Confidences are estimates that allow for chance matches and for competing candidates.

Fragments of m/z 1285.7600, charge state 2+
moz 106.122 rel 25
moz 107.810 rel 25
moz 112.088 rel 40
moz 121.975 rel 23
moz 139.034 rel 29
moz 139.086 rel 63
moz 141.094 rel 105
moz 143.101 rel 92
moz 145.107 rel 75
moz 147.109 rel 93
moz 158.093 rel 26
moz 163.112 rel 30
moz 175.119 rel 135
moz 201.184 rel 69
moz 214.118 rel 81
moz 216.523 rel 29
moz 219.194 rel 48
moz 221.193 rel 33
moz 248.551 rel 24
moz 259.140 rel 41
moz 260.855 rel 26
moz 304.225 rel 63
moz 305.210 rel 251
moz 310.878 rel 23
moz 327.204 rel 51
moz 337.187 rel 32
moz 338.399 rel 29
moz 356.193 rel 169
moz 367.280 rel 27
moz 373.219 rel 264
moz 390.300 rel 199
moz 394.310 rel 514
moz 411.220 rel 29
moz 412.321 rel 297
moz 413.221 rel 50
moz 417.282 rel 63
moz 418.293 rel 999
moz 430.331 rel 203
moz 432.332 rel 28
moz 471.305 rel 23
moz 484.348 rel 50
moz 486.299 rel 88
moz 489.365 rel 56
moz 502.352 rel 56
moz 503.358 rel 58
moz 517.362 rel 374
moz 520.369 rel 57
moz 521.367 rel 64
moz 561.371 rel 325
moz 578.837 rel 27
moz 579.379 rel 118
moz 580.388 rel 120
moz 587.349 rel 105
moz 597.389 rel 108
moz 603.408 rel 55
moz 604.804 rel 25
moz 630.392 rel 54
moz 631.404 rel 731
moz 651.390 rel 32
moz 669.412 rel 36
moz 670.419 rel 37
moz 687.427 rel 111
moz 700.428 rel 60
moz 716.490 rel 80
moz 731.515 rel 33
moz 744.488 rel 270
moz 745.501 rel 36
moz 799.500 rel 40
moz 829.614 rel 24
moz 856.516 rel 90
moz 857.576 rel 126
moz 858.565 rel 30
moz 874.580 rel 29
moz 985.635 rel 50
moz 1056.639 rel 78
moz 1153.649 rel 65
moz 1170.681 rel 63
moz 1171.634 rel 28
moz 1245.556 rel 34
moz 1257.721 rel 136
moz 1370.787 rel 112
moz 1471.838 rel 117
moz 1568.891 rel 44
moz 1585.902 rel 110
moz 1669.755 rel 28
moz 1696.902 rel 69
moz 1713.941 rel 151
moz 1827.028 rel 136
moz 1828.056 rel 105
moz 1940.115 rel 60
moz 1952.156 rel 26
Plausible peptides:
* (itraq8)-IVNILQNTLSNSIGVITLPTR (confidence 0.99)
PTMs: an iTRAQ 8-plex tag on the N-terminus; Matched intensity: 59%; Bonds covered: 18 of 20; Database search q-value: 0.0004
Labelled peaks:
| m/z | ion |
|---|---|
| 418.293 | b1 |
| 631.404 | b3 |
| 517.362 | b2 |
| 744.488 | b4 |
| 373.219 | y3 |
| 305.210 | intact tag |
| 390.300 | a1 |
| 356.193 | y3-NH3 |
| 1713.941 | y16 |
| 1827.028 | y17 |
| 1257.721 | y12 |
| 175.119 | y1 |
| 857.576 | b5 |
| 1471.838 | y14 |
| 1370.787 | y13 |
| 1585.902 | y15 |
| 587.349 | y5 |
| 856.516 | y8 |
| 486.299 | y4 |
| 214.118 | VN internal |
| 716.490 | a4 |
| 1056.639 | y10 |
| 1696.902 | y16-NH3 |
| 1153.649 | y11-NH3 |
| 1170.681 | y11 |
| 1940.115 | y18 |
| 700.428 | y6 |
| 489.365 | a2 |
| 603.408 | a3 |
| 327.204 | VNI internal |
| 985.635 | b6 |
| 259.140 | y2-NH3 |
| 112.088 | immonium R-NH3 |
| 799.500 | y7 |
| 158.093 | y1-NH3 |

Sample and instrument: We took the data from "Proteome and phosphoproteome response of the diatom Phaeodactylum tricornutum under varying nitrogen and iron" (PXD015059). Source species: Phaeodactylum tricornutum. The sample: material: cells. The protease here was trypsin. The mass spectrometer used for acquisition was LTQ Orbitrap Velos.